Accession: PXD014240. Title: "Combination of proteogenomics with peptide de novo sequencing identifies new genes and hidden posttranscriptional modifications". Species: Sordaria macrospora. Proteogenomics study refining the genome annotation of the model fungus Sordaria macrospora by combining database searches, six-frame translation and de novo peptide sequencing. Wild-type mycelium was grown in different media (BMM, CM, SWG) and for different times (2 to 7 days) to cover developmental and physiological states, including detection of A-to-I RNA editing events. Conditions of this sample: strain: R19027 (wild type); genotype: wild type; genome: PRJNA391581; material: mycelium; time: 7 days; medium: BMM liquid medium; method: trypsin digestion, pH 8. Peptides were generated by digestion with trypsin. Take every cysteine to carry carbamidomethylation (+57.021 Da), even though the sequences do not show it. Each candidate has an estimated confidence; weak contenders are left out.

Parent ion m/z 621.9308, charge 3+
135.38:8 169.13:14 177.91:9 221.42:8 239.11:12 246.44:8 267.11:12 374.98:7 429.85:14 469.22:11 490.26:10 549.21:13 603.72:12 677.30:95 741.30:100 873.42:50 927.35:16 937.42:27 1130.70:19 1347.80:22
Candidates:
* HEQKEDCPVCGM[Oxidation]TTR (uncertain)
Fragment assignments:
741.30 → y6
937.42 → y8
469.22 → y8²⁺
267.11 → b2
927.35 → b7
677.30 → y6-CH4SO
239.11 → a2